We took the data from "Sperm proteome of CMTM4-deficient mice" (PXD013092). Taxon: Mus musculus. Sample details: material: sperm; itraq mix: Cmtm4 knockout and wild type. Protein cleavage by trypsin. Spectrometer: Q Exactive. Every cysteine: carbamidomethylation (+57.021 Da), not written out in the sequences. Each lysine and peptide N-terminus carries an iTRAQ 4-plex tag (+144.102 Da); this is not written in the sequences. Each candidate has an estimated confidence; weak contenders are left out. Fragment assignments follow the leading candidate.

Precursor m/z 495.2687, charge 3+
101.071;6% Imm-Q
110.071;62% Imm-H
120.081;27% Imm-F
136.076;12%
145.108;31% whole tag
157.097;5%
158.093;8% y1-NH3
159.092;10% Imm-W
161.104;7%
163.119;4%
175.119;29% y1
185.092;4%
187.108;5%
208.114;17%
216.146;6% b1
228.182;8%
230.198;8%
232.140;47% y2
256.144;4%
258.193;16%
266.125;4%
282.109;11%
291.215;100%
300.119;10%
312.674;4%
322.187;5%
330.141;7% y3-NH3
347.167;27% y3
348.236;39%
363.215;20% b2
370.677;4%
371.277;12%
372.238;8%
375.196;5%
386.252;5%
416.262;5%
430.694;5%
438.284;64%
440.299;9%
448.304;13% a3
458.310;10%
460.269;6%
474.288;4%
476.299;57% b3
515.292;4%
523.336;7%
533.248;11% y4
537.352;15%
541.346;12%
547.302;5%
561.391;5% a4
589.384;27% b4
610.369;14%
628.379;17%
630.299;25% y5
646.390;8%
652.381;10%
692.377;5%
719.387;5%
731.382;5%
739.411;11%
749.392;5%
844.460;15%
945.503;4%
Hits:
1) AFLLHQPWN[Deamidated]GR 99%
Mods: deamidation on N9; Chemical formula: C67[13C]3H102N19[15N]O16; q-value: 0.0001; Protein's organism: Mus musculus; Order not shown by the fragments: H5-Q6